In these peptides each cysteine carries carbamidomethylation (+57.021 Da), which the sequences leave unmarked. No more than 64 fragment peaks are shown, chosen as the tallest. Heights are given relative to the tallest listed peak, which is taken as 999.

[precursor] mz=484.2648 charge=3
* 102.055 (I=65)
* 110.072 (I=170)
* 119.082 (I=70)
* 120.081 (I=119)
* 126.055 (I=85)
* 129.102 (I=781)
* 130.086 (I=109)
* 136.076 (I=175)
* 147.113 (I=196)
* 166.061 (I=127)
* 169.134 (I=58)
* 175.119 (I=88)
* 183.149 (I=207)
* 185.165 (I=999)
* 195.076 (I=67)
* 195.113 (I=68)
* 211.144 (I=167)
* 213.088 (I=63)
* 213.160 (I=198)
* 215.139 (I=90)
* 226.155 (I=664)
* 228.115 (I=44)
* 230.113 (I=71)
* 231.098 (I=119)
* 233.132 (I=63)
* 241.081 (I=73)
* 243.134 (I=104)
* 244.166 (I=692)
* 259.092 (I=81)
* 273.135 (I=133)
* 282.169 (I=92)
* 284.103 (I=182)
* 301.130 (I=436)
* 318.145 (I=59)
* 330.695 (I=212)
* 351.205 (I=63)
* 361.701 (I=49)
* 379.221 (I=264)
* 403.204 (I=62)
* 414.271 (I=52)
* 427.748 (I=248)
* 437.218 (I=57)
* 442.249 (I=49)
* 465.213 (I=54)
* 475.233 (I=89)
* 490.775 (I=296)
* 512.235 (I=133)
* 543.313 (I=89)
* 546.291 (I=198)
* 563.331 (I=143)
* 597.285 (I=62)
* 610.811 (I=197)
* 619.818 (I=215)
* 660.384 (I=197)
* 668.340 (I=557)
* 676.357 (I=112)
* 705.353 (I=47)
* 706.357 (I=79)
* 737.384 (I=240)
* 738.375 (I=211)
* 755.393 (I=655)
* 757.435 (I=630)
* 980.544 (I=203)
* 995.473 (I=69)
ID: VIEEPKPDEGLPK (99%)
Formula: C65H107N15O22 | Calculated monoisotopic mass: 1449.7715 Da | Explained intensity: 52% | Backbone bonds with an ion: 9 of 12 | Precursor neutral mass: 1449.773 Da
Peak assignments:
147.113,y1
244.166,y2
414.271,y4
543.313,y5
755.393,y7
442.249,y8++
980.544,y9
490.775,y9++
619.818,y11++
676.357,y12++
213.160,b2
129.102,y1-H2O
130.086,y1-NH3
226.155,y2-H2O
737.384,y7-H2O
738.375,y7-NH3
546.291,y10-H2O++
610.811,y11-H2O++
185.165,a2
512.235,int(PDEGL)
102.055,immonium E

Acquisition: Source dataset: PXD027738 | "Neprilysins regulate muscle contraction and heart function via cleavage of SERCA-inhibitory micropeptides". This sample is of Drosophila melanogaster origin. Larval homogenates in DDM lysis buffer; anti-GFP MicroBead pull-down; on-column reduction, alkylation and trypsin/LysC digestion; nano-RP C18 LC, 60 min gradient; Q Exactive Plus Orbitrap with HCD; label-free quantification. Cleaved with trypsin.